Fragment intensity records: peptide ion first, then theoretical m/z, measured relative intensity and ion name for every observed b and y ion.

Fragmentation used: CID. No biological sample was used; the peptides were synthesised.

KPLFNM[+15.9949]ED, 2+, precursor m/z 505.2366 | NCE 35
226.155 33 b2
263.087 12 y2
339.239 30 b3
374.197 23 b6++
410.123 17 y3
438.718 100 b7++
486.307 82 b4
524.166 47 y4
600.350 21 b5
671.234 22 y5
747.386 49 b6
784.318 26 y6
876.428 47 b7
881.371 4 y7

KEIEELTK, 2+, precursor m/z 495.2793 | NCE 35
147.113 6 y1
248.160 8 y2
258.145 3 b2
361.245 17 y3
371.229 6 b3
490.287 6 y4
619.330 17 y5
629.314 11 b5
732.414 64 y6
742.398 8 b6
843.446 28 b7
861.456 100 y7

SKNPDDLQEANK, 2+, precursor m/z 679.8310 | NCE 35
216.134 16 b2
261.156 2 y2
330.177 22 b3
332.193 5 y3
461.235 6 y4
515.246 7 y9++
542.257 8 b5
572.267 15 y10++
589.294 6 y5
636.315 4 y11++
657.284 15 b6
702.378 21 y6
770.368 3 b7
817.405 14 y7
898.427 4 b8
932.432 5 y8
1027.469 5 b9
1029.485 100 y9
1098.506 4 b10
1143.528 51 y10
1212.549 3 b11

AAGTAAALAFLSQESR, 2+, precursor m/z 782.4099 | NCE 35
262.151 9 y2
372.188 2 b5
391.194 16 y3
443.225 4 b6
469.241 3 y8++
514.262 6 b7
519.252 45 y4
606.284 100 y5
627.346 17 b8
698.383 25 b9
711.373 1 y14++
719.368 39 y6
845.452 20 b10
866.437 81 y7
937.474 69 y8
958.536 48 b11
1045.568 25 b12
1050.558 33 y9
1121.595 21 y10
1173.626 13 b13
1192.632 13 y11
1263.669 5 y12
1302.669 14 b14
1389.701 8 b15

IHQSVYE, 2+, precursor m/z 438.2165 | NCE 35
148.060 38 y1
233.624 2 b4++
251.150 6 b2
311.124 90 y2
364.690 17 b6++
379.209 3 b3
381.674 11 y6++
410.192 6 y3
466.241 2 b4
497.224 2 y4
565.309 78 b5
625.283 7 y5
728.373 100 b6
762.342 1 y6

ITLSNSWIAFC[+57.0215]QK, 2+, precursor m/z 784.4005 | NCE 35
275.171 2 y2
415.255 7 b4
435.202 43 y3
529.298 5 b5
577.277 1 y9++
582.270 69 y4
616.330 5 b6
620.793 2 y10++
653.308 100 y5
677.335 38 y11++
727.858 16 y12++
766.392 83 y6
802.409 9 b7
915.493 17 b8
952.471 36 y7
986.531 18 b9
1039.503 27 y8
1133.599 16 b10
1153.546 18 y9
1240.578 29 y10
1293.630 3 b11
1353.662 10 y11
1421.688 4 b12

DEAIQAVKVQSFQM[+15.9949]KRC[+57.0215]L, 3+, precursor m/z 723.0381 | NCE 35
245.077 21 b2
316.114 27 b3
426.215 1 y6++
428.232 2 b8++
429.198 6 b4
448.234 4 y3
499.749 2 y7++
541.796 2 b10++
543.265 3 y8++
557.257 3 b5
576.329 4 y4
585.312 3 b11++
607.294 6 y9++
628.294 6 b6
656.829 21 y10++
727.362 2 b7
770.410 24 y12++
796.393 2 b14++
805.929 58 y13++
851.423 3 y6
855.457 2 b8
869.958 100 y14++
926.500 33 y15++
938.491 2 b16++
954.525 4 b9
962.019 29 y16++
998.491 1 y7
1018.506 2 b17++
1082.584 1 b10
1085.523 3 y8
1213.582 1 y9

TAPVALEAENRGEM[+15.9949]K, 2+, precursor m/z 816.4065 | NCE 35
294.148 5 y2
440.250 2 b5
480.212 2 y4
553.334 2 b6
632.304 9 y11++
636.313 2 y5
682.377 2 b7
730.364 100 y13++
750.356 14 y6
765.883 5 y14++
879.399 9 y7
882.457 2 b9
950.436 20 y8
1079.479 20 y9
1152.601 5 b11
1192.563 14 y10
1263.600 9 y11
1338.665 16 b13

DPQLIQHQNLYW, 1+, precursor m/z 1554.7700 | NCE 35
695.372 1 b6
832.431 5 b7
860.405 10 y6
960.490 10 b8
988.464 2 y7
1074.533 7 b9
1101.548 3 y8
1187.617 27 b10
1214.632 6 y9
1342.690 3 y10
1350.680 58 b11
1439.743 100 y11

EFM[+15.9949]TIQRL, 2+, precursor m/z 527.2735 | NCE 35
277.118 2 b2
288.203 38 y2
389.218 8 y6++
416.262 100 y3
424.154 4 b3
461.726 23 b7++
462.752 4 y7++
630.393 30 y5
638.285 6 b5
766.344 2 b6
777.429 7 y6
922.445 3 b7

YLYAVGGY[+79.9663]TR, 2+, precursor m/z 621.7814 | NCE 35
276.167 2 y2
277.155 11 b2
366.657 2 y6++
440.218 11 b3
483.708 20 y8++
511.255 20 b4
519.196 3 y3
540.250 2 y9++
576.218 20 y4
610.324 48 b5
633.239 100 y5
667.345 11 b6
724.366 2 b7
732.308 30 y6
803.345 20 y7
966.408 24 y8
967.396 9 b8
1068.444 1 b9